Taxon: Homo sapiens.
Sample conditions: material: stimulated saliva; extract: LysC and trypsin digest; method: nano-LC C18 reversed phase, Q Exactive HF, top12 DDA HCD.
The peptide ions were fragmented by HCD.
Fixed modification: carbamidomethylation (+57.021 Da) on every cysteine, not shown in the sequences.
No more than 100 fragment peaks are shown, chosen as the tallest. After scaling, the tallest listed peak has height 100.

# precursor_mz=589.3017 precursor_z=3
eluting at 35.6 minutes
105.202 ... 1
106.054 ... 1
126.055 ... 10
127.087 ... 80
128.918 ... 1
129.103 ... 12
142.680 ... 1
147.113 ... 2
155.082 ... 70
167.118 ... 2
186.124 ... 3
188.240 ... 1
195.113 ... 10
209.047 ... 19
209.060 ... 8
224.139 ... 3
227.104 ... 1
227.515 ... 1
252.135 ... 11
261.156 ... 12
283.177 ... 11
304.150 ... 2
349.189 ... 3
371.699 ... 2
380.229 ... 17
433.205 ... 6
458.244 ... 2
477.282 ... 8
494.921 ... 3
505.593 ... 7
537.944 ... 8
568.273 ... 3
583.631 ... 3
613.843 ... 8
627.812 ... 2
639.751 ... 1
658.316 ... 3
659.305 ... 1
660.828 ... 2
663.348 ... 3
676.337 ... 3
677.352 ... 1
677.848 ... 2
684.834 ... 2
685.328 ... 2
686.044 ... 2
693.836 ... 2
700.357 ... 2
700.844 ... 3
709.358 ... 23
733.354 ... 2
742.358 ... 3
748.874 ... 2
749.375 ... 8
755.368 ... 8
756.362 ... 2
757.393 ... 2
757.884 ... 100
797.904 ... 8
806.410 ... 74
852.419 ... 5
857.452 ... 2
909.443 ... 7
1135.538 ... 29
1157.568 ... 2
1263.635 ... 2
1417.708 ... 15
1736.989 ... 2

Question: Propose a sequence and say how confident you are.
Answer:
1. GPPPPGKPQ[Deamidated]GPPPQGDNK	99%

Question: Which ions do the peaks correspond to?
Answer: a2 at 127.087, y1-H2O at 129.103, y1 at 147.113, b2 at 155.082, internal-PP-CO at 167.118, internal-GK at 186.124, internal-PP at 195.113, a3 at 224.139, internal-PQ[Deamidated] at 227.104, b3 at 252.135, y2 at 261.156, internal-PGK at 283.177, b4 at 349.189, internal-PPGK at 380.229, y4 at 433.205, internal-PPPGK at 477.282, y15³⁺ at 505.593, y16³⁺ at 537.944, y11²⁺ at 568.273, parent-NH3³⁺ at 583.631, y6 at 658.316, y13²⁺ at 660.828, y14-H2O²⁺ at 700.357, y14-NH3²⁺ at 700.844, y14²⁺ at 709.358, y15-H2O²⁺ at 748.874, y15-NH3²⁺ at 749.375, y7 at 755.368, y15²⁺ at 757.884, y16-NH3²⁺ at 797.904, y16²⁺ at 806.410, y8 at 852.419, b9 at 857.452, y9 at 909.443, y11 at 1135.538, y12 at 1263.635, y14 at 1417.708